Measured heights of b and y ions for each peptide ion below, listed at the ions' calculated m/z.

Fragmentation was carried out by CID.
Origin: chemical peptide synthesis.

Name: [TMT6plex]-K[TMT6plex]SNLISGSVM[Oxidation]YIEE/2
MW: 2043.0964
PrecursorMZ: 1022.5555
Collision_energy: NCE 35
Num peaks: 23
553.250 40 y4
579.866 40 b7^2
587.428 60 b1
623.382 120 b8^2
672.916 210 b9^2
674.460 20 b2
700.286 20 y5
746.434 709 b10^2
788.503 60 b3
827.966 999 b11^2
884.508 859 b12^2
886.386 30 y7
901.587 220 b4
943.408 10 y8
949.029 979 b13^2
1014.671 40 b5
1101.703 110 b6
1143.524 10 y10
1158.725 40 b7
1245.757 90 b8
1344.825 190 b9
1491.860 40 b10
1654.924 20 b11

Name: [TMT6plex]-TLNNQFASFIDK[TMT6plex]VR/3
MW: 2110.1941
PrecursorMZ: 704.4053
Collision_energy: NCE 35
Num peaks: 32
274.187 43 y2
316.226 999 y3^2
331.218 239 b1
373.740 65 y4^2
430.282 65 y5^2
444.302 326 b2
503.816 109 y6^2
547.332 217 y7^2
558.345 413 b3
582.851 152 y8^2
631.445 348 y3
656.385 217 y9^2
672.388 326 b4
720.414 65 y10^2
746.472 304 y4
777.435 174 y11^2
800.446 782 b5
834.457 261 y12^2
859.556 261 y5
890.999 673 y13^2
919.514 586 b12^2
947.515 282 b6
969.048 869 b13^2
1006.625 217 y6
1018.552 195 b7
1093.657 413 y7
1105.584 130 b8
1164.694 304 y8
1252.652 65 b9
1311.762 152 y9
1365.736 43 b10
1480.763 456 b11

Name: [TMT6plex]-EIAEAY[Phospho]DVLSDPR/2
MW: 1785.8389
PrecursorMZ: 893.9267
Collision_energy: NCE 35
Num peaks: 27
272.172 370 y2
343.695 40 y6^2
359.213 70 b1
472.297 80 b2
474.231 40 y4
543.334 60 b3
558.242 30 y9^2
587.315 30 y5
622.763 20 y10^2
658.282 10 y11^2
672.377 90 b4
686.383 140 y6
714.824 30 y12^2
743.414 60 b5
801.410 50 y7
986.443 40 b6
1044.440 40 y8
1101.470 180 b7
1115.477 40 y9
1200.539 90 b8
1244.520 20 y10
1313.623 110 b9
1315.557 70 y11
1400.655 10 b10
1428.641 60 y12
1515.682 999 b11
1612.734 40 b12

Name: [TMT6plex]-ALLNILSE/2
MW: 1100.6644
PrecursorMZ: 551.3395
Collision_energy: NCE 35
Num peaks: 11
235.092 609 y2
348.177 140 y3
414.291 20 b2
461.261 40 y4
527.375 60 b3
575.304 30 y5
641.418 80 b4
688.388 10 y6
754.502 390 b5
867.586 999 b6
954.619 160 b7

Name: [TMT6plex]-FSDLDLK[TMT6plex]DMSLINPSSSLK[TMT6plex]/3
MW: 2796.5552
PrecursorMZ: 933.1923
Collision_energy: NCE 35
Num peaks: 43
376.276 110 y1
377.239 60 b1
424.258 10 y6^2
464.271 20 b2
481.279 10 y7^2
489.360 50 y2
576.392 70 y3
579.298 290 b3
639.379 100 b7^2
663.424 90 y4
692.382 30 b4
696.892 390 b8^2
750.456 80 y5
762.413 70 b9^2
805.929 390 b10^2
807.409 480 b5
847.509 689 y6
862.471 270 b11^2
919.013 100 b12^2
920.493 70 b6
939.542 30 y13^2
961.552 420 y7
976.034 999 b13^2
996.084 569 y14^2
1024.561 30 b14^2
1053.598 40 y15^2
1068.077 20 b15^2
1074.636 170 y8
1110.140 350 y16^2
1111.593 50 b16^2
1155.109 20 b17^2
1167.653 30 y17^2
1187.720 50 y9
1211.651 80 b18^2
1274.752 50 y10
1277.751 20 b7
1392.777 20 b8
1405.792 140 y11
1520.819 20 y12
1523.818 10 b9
1723.934 10 b11
1837.018 20 b12
1951.061 10 b13

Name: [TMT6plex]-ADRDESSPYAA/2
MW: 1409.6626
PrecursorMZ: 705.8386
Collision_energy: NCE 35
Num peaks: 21
301.207 20 b1
408.706 70 b5^2
416.234 110 b2
421.208 90 y4
452.222 30 b6^2
495.738 110 b7^2
508.240 10 y5
544.265 130 b8^2
555.739 10 y10^2
572.335 30 b3
595.272 10 y6
625.796 999 b9^2
661.315 999 b10^2
687.362 280 b4
724.315 10 y7
816.405 40 b5
903.437 20 b6
990.469 110 b7
995.443 120 y9
1110.470 20 y10
1250.585 40 b9

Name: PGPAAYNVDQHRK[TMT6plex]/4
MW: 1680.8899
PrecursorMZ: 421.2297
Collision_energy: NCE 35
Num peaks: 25
155.081 50 b2
252.134 10 b3
266.692 70 y2^2
304.845 30 y5^3
323.171 70 b4
335.222 50 y3^2
337.868 80 y6^3
376.276 270 y1
394.208 490 b5
399.251 250 y4^2
430.237 90 y8^3
436.214 30 b12^3
453.916 70 y9^3
456.764 999 y5^2
477.595 40 y10^3
506.298 400 y6^2
509.946 480 y11^3
528.953 230 y12^3
532.377 60 y2
557.272 120 b6
563.320 629 y7^2
644.852 30 y8^2
653.818 80 b12^2
671.315 100 b7
680.370 10 y9^2